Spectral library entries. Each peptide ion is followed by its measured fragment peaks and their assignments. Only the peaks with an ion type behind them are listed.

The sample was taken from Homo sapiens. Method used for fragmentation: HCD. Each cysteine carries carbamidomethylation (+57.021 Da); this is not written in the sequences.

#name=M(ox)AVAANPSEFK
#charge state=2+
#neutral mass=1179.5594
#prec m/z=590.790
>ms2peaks
(120.082,26) (Imm-F) | (129.103,23) (y1-H2O) | (147.114,24) (y1)
(155.083,29) (b2-CH4SO) | (191.087,472) (a2) | (219.082,539) (b2)
(242.152,21) (int. AVA) | (254.152,175) (b3-CH4SO) | (257.126,25) (int. AAN)
(290.156,83) (a3) | (294.184,140) (y2) | (296.126,23) (int. PSE-H2O)
(300.138,24) (b3-H2O) | (314.139,50) (int. PSE) | (318.151,619) (b3)
(325.189,27) (b4-CH4SO) | (460.227,31) (b5) | (510.265,25) (y4)
(558.793,167) (p-CH4SO++) | (582.279,28) (p-NH3++) | (607.313,489) (y5)
(721.361,194) (y6) | (792.390,361) (y7) | (863.434,999) (y8)
(962.504,441) (y9) | (1033.544,103) (y10)
Estimated confidence: 99%

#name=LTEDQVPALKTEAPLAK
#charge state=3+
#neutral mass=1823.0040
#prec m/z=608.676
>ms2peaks
(101.071,236) (Imm-Q) | (102.055,204) (Imm-E) | (129.102,999) (y1-H2O)
(130.086,113) (y1-NH3) | (147.113,167) (y1) | (187.144,420) (a2)
(197.128,267) (b2-H2O) | (200.139,118) (y2-H2O) | (201.123,192) (y2-NH3)
(215.138,298) (b2) | (218.150,96) (y2) | (282.180,118) (int. PAL)
(355.125,187) (int. EDQ-H2O) | (373.134,237) (int. EDQ) | (428.287,121) (y4)
(569.844,468) (y11++) | (619.379,92) (y12++) | (711.404,147) (y7-H2O)
(729.405,156) (y7) | (805.434,110) (y15++) | (857.499,102) (y8)
(1138.688,490) (y11)
Estimated confidence: 99%

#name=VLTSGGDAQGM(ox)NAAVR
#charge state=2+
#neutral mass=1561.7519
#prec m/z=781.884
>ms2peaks
(175.119,506) (y1) | (185.165,975) (a2) | (213.160,999) (b2)
(215.140,137) (int. LT) | (274.188,114) (y2) | (345.225,167) (y3)
(530.302,98) (y5) | (670.362,178) (y7-CH4SO) | (675.799,145) (y14++)
(732.361,95) (y15++) | (734.361,834) (y7) | (798.418,161) (y8-CH4SO)
(862.418,559) (y8) | (869.460,152) (y9-CH4SO) | (933.447,462) (y9)
(1098.533,154) (y12-CH4SO) | (1162.512,491) (y12) | (1249.550,453) (y13)
(1350.591,326) (y14) | (1351.597,340) (y14 M+1)
Estimated confidence: 99%

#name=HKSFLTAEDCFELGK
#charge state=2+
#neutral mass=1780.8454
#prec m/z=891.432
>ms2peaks
(110.071,999) (Imm-H) | (120.080,328) (Imm-F) | (129.101,843) (y1-H2O)
(130.085,70) (y1-NH3) | (133.042,56) (Imm-C(cam)) | (143.117,65) (int. LG-CO)
(147.111,109) (y1) | (171.112,55) (int. LG) | (186.123,102) (y2-H2O)
(204.133,305) (y2) | (248.149,287) (b2-H2O) | (266.159,604) (b2)
(317.216,202) (y3) | (353.189,93) (b3) | (428.248,55) (y4-H2O)
(446.257,60) (y4) | (593.328,70) (y5) | (613.343,116) (b5)
(733.324,65) (b12++) | (733.821,71) (b12++ M+1) | (753.358,111) (y6)
(822.898,55) (y14++) | (868.370,95) (y7) | (997.419,65) (y8)
(1029.487,49) (b9) | (1068.449,101) (y9) | (1169.501,150) (y10)
(1189.529,53) (b10) | (1282.589,69) (y11) | (1429.660,88) (y12)
(1465.637,62) (b12) | (1516.692,392) (y13)
Estimated confidence: 99%

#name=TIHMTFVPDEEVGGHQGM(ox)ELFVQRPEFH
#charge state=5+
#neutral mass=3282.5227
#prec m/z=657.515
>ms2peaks
(110.072,815) (Imm-H) | (120.082,579) (Imm-F) | (156.078,999) (y1)
(185.093,363) (int. PD-CO) | (213.088,849) (int. PD) | (245.078,206) (int. DE)
(269.108,155) (int. HM) | (303.147,388) (y2) | (342.131,497) (int. PDE)
(352.201,462) (b3) | (374.121,253) (int. DEE) | (471.174,534) (int. PDEE)
(483.240,171) (b4) | (529.243,217) (y4) | (530.275,207) (y8++)
(566.278,263) (b5-H2O) | (584.291,340) (b5) | (628.967,376) (y16+++)
(661.992,243) (y17+++) | (703.363,150) (a6) | (713.350,752) (b6-H2O)
(731.357,810) (b6) | (748.020,155) (y19+++) | (748.353,390) (b14-H2O++)
(753.365,165) (y12++) | (786.371,233) (y20+++) | (802.429,153) (a7)
(812.423,252) (b7-H2O) | (813.396,778) (y6) | (818.707,356) (y21+++)
(830.427,647) (b7) | (912.474,465) (y7) | (942.951,242) (y16++)
(1059.542,420) (y8)
Estimated confidence: 99%